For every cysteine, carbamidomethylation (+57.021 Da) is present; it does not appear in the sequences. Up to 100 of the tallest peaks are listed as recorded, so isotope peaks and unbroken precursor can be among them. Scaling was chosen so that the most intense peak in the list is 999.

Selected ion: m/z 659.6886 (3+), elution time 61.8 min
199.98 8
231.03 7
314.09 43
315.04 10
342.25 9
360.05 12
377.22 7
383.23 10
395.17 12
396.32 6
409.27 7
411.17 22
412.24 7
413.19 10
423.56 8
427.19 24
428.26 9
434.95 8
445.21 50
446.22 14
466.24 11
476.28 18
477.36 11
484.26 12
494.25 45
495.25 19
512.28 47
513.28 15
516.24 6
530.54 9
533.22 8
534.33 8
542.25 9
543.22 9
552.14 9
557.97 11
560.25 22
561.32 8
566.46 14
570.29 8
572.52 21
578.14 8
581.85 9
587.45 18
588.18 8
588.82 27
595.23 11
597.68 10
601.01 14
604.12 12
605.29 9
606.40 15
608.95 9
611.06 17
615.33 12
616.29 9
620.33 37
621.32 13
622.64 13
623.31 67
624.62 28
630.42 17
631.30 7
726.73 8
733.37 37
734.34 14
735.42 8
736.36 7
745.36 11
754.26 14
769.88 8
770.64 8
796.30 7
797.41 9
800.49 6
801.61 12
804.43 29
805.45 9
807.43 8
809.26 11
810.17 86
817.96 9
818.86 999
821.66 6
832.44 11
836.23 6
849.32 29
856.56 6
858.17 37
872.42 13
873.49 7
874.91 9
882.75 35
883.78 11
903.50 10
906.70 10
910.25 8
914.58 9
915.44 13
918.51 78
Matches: {"AAAKPSRTLYNAISRAASE": "99%"}
Elemental formula: C84H141N27O28
Calculated mass: 1976.0439 Da
Mass error: +0.0 ppm
Intensity explained: 52%
Cleavages seen: 6 of 18
From protein: Meiotically up-regulated gene 64 protein (mug64, Q10253)
Position in protein: 123-141
Species: Schizosaccharomyces pombe
Residues the ladder does not order: P5-Y10, S14-E19
Peak annotations:
- y6, 620.33
- y6 M+1, 621.32
- y7, 733.37
- y7 M+1, 734.34
- y8, 804.43
- y8 M+1, 805.45
- y15-NH3 2+, 810.17
- y15 2+, 818.86
- y16 2+, 882.75
- y9, 918.51

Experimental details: The sample was taken from Schizosaccharomyces pombe OY26. The sample: strain: oy26; material: whole cell lysate; extract: in-gel digest with GluC. Protein digestion was performed with Glu-C. Recorded with CID fragmentation (instrument: LTQ Orbitrap Elite). MS2 resolution: low (0.5 m/z tolerance).